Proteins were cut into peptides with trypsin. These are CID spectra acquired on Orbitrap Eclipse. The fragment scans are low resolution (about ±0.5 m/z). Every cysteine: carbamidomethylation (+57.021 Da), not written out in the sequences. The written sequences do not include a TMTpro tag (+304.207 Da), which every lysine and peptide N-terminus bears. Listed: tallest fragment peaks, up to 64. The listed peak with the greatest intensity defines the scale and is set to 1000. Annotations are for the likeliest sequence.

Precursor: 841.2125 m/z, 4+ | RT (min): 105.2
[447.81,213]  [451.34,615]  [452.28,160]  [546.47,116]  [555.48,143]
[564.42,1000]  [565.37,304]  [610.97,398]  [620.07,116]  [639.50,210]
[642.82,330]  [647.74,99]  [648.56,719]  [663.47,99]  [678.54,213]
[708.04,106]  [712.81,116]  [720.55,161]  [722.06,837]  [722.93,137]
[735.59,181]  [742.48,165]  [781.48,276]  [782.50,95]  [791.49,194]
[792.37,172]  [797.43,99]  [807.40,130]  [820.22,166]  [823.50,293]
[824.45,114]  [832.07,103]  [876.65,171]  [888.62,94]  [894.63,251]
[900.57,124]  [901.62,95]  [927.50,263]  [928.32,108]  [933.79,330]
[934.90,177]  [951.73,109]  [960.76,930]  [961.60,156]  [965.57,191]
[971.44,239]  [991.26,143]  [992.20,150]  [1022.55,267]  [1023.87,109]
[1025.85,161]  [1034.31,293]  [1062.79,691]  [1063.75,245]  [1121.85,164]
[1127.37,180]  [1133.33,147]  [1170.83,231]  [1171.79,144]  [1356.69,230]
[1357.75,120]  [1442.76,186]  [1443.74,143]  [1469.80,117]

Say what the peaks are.
451.34 -> y1 +K; 564.42 -> y2 +I; 663.47 -> y3 +V; 720.55 -> y4 +G; 960.76 -> y15++; 1034.31 -> y16++ +F; 1062.79 -> y17++ +G; 1127.37 -> y18++ +E; 1170.83 -> y19++ +S; 781.48 -> b4; 894.63 -> b5 +L; 1022.55 -> b6 +Q; 1442.76 -> b10; 722.06 -> b10++; 820.22 -> b12++ +PV; 876.65 -> b13++ +I; 951.73 -> y15-H2O++; 1133.33 -> b18-H2O++; 648.56 -> b9++ or b3-H2O; 452.28 -> y1 isotope; 782.50 -> b4 isotope; 1443.74 -> b10 isotope

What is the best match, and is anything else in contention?
IFTDLQSEGFPVIETSTLTEEGVIK, probability 99%

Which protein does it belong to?
GTP-binding protein 4 (GTPBP4, Q9BZE4), residues 306 to 330.

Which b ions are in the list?
b4, b5, b6, b10, b12 and b13.